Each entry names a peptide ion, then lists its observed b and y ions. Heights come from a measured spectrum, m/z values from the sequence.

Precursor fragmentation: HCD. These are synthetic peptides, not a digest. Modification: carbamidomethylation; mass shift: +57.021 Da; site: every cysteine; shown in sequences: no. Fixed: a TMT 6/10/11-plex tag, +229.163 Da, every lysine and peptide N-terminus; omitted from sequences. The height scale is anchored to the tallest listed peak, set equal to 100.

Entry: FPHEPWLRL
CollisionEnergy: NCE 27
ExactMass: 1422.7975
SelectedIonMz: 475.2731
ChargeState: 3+
[132.102,1] (y1)
[288.203,8] (y2)
[306.179,97] (b3²⁺)
[342.713,49] (y5²⁺)
[370.700,94] (b4²⁺)
[377.239,32] (b1)
[401.287,11] (y3)
[419.226,5] (b5²⁺)
[474.291,26] (b2)
[587.366,13] (y4)
[611.350,23] (b3)
[684.419,100] (y5)
[740.393,16] (b4)
[813.462,10] (y6)

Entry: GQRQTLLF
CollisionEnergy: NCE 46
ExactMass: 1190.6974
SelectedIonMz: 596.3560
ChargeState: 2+
[166.086,43] (y1)
[279.170,14] (y2)
[287.192,43] (b1)
[350.209,26] (b4²⁺)
[400.732,53] (b5²⁺)
[415.250,100] (b2)
[457.274,17] (b6²⁺)
[571.351,84] (b3)
[699.410,21] (b4)
[777.462,12] (y6)
[800.458,21] (b5)
[913.542,14] (b6)

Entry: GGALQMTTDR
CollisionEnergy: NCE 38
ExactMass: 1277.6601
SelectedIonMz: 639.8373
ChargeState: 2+
[175.119,100] (y1)
[287.192,10] (b1)
[290.146,5] (y2)
[344.213,8] (b2)
[391.194,4] (y3)
[415.250,34] (b3)
[492.241,6] (y4)
[528.334,36] (b4)
[623.282,6] (y5)
[656.393,58] (b5)
[751.340,5] (y6)
[787.433,19] (b6)
[864.424,5] (y7)
[888.481,8] (b7)
[935.461,2] (y8)
[989.529,1] (b8)
[992.483,4] (y9)
[1104.556,18] (b9)

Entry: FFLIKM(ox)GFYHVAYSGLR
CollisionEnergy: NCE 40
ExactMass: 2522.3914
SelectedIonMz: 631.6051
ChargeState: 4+
[175.119,28] (y1)
[288.203,1] (y2)
[345.224,6] (y3)
[377.239,11] (b1)
[432.257,11] (y4)
[451.746,4] (y8²⁺)
[524.307,17] (b2)
[554.370,37] (b5²⁺)
[586.998,2] (b10³⁺)
[595.320,28] (y5)
[627.888,7] (b6²⁺)
[637.391,26] (b3)
[656.399,18] (b7²⁺)
[666.357,100] (y6)
[667.371,29] (y15³⁺)
[729.933,21] (b8²⁺)
[750.475,8] (b4)
[765.425,62] (y7)
[811.464,17] (b9²⁺)
[902.484,14] (y8)
[1065.548,5] (y9)
[1269.637,3] (y11)

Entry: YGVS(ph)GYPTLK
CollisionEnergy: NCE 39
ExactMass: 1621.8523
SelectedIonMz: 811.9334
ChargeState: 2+
[376.276,86] (y1)
[393.234,41] (b1)
[450.255,56] (b2)
[489.360,32] (y2)
[549.323,20] (b3)
[590.407,9] (y3)
[687.460,100] (y4)
[850.524,8] (y5)
[907.545,9] (y6)

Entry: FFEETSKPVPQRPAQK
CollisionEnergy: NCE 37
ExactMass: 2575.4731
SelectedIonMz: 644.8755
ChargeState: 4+
[336.716,14] (y4²⁺)
[376.276,21] (y1)
[377.239,29] (b1)
[504.334,21] (y2)
[524.307,14] (b2)
[527.322,36] (y7²⁺)
[536.343,14] (y10³⁺)
[565.354,14] (y11³⁺)
[575.371,14] (y3)
[599.037,29] (y12³⁺)
[625.383,93] (y9²⁺)
[635.693,29] (b12³⁺)
[642.051,21] (y13³⁺)
[653.350,29] (b3)
[664.369,93] (b7²⁺)
[672.424,100] (y4)
[685.065,14] (y14³⁺)
[712.895,7] (b8²⁺)
[734.088,50] (y15³⁺)
[734.409,50] (b15³⁺)
[762.429,79] (b9²⁺)
[782.392,29] (b4)
[874.985,21] (b11²⁺)
[962.573,7] (y13²⁺)
[1027.094,7] (y14²⁺)
[1053.637,7] (y7)
[1249.758,7] (y9)

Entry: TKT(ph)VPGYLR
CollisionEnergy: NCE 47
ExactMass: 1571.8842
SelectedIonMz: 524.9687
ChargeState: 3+
[175.119,100] (y1)
[288.203,7] (y2)
[303.174,2] (y5²⁺)
[331.218,14] (b1)
[344.742,15] (b2²⁺)
[451.266,4] (y3)
[508.288,10] (y4)
[561.820,2] (b6²⁺)
[605.341,57] (y5)
[688.476,4] (b2)
[704.409,14] (y6)

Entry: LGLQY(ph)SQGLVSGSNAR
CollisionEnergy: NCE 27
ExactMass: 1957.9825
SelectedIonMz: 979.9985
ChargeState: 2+
[175.119,9] (y1)
[246.156,3] (y2)
[343.254,19] (b1)
[360.199,2] (y3)
[400.276,6] (b2)
[447.231,1] (y4)
[504.252,6] (y5)
[513.360,8] (b3)
[591.284,13] (y6)
[641.418,7] (b4)
[690.353,6] (y7)
[803.437,3] (y8)
[860.458,6] (y9)
[884.448,4] (b5)
[971.480,100] (b6)
[1075.549,4] (y11)
[1099.539,5] (b7)
[1269.644,5] (b9)
[1318.579,3] (y12)
[1368.713,9] (b10)
[1446.637,2] (y13)
[1559.721,2] (y14)
[1616.743,6] (y15)

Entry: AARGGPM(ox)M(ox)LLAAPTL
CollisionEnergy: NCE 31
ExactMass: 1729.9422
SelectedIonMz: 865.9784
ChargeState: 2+
[233.150,20] (y2)
[301.207,3] (b1)
[330.202,100] (y3)
[372.244,2] (b2)
[401.239,18] (y4)
[443.742,1] (b7²⁺)
[472.277,1] (y5)
[517.260,5] (b8²⁺)
[528.346,3] (b3)
[573.802,17] (b9²⁺)
[585.361,3] (y6)
[630.344,36] (b10²⁺)
[642.388,2] (b5)
[665.862,65] (b11²⁺)
[701.381,65] (b12²⁺)
[749.907,1] (b13²⁺)
[800.431,7] (b14²⁺)
[886.477,1] (b7)
[1259.680,2] (b10)
[1330.717,4] (b11)
[1401.754,11] (b12)

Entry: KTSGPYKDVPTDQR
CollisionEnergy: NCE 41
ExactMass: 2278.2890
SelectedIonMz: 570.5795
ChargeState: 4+
[175.119,15] (y1)
[294.218,3] (b1²⁺)
[303.178,100] (y2)
[344.742,3] (b2²⁺)
[388.258,5] (b3²⁺)
[416.768,9] (b4²⁺)
[465.295,1] (b5²⁺)
[483.973,2] (b7³⁺)
[519.252,1] (y4)
[522.315,67] (b8³⁺)
[546.826,3] (b6²⁺)
[555.338,14] (b9³⁺)
[587.428,2] (b1)
[616.305,12] (y5)
[621.371,3] (b11³⁺)
[659.714,25] (b12³⁺)
[702.400,2] (b13³⁺)
[715.373,13] (y6)
[724.391,1] (y10²⁺)
[752.901,2] (y11²⁺)
[775.508,1] (b3)
[782.969,10] (b8²⁺)
[796.418,1] (y12²⁺)
[830.400,3] (y7)
[832.529,4] (b4)
[846.941,2] (y13²⁺)

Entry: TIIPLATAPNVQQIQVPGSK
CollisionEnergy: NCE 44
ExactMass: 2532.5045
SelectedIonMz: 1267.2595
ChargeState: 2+
[331.218,86] (b1)
[376.276,11] (y1)
[444.302,100] (b2)
[463.308,7] (y2)
[520.329,7] (y3)
[557.386,80] (b3)
[617.382,85] (y4)
[654.439,4] (b4)
[716.450,10] (y5)
[767.523,14] (b5)
[838.560,12] (b6)
[844.509,3] (y6)
[939.608,9] (b7)
[957.593,2] (y7)
[1010.645,8] (b8)
[1221.740,1] (b10)

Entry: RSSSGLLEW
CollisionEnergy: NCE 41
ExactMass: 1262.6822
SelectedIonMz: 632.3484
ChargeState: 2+
[205.097,54] (y1)
[324.187,6] (b4²⁺)
[334.140,3] (y2)
[352.698,82] (b5²⁺)
[386.271,13] (b1)
[409.240,97] (b6²⁺)
[465.782,51] (b7²⁺)
[530.303,36] (b8²⁺)
[560.335,3] (b3)
[647.367,6] (b4)
[704.389,78] (b5)
[817.473,100] (b6)
[930.557,20] (b7)
[1059.600,13] (b8)

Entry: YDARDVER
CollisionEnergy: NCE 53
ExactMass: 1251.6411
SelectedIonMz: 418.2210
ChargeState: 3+
[175.119,100] (y1)
[304.162,14] (y2)
[368.203,5] (b4²⁺)
[373.201,5] (y6²⁺)
[393.234,17] (b1)
[403.230,23] (y3)
[425.716,3] (b5²⁺)
[508.260,28] (b2)
[518.257,13] (y4)
[579.298,2] (b3)